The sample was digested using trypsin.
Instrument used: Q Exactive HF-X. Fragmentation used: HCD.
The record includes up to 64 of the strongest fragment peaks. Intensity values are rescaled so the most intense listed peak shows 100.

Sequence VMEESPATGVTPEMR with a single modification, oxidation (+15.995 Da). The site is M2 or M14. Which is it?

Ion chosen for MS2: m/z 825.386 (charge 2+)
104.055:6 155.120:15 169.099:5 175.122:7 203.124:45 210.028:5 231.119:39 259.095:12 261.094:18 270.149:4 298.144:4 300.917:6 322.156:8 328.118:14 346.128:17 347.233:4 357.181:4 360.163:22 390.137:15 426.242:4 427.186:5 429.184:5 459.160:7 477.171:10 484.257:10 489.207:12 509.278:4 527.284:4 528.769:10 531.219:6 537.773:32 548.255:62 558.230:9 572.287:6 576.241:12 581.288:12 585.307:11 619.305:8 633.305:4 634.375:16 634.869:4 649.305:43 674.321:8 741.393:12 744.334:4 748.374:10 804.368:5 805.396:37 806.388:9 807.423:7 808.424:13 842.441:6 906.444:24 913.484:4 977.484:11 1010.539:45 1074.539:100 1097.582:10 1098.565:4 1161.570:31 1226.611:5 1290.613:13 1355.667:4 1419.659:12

Localized to M14: VMEESPATGVTPEM[+15.9949]R. When tested against y4 at 548.255, y5 at 649.305 and y10 at 1074.539, the placement at M14 holds and the placement at M2 does not.

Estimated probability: 0.90
Explained peaks: immonium M (104.06) | PA internal (169.10) | y1 (175.12) | a2 (203.12) | b2 (231.12) | EE internal (259.10) | ME internal (261.09) | PAT internal (270.15) | y2 (322.16) | EES-H2O internal (328.12) | EES internal (346.13) | SPAT internal (357.18) | b3 (360.16) | MEE internal (390.14) | PATGV internal (426.24) | MEES internal (477.17) | y4-CH4SO (484.26) | b4 (489.21) | y10-H2O²⁺ (528.77) | y10²⁺ (537.77) | y4 (548.26) | b5-H2O (558.23) | y11-H2O²⁺ (572.29) | b5 (576.24) | y11²⁺ (581.29) | y5-CH4SO (585.31) | y5 (649.31) | y7-CH4SO (741.39) | b7 (744.33) | y6 (748.37) | y7 (805.40) | y8-CH4SO (842.44) | y8 (906.44) | y9-CH4SO (913.48) | y9 (977.48) | y10-CH4SO (1010.54) | y10 (1074.54) | y11 (1161.57) | y12-CH4SO (1226.61) | y12 (1290.61) | y13-CH4SO (1355.67) | y13 (1419.66)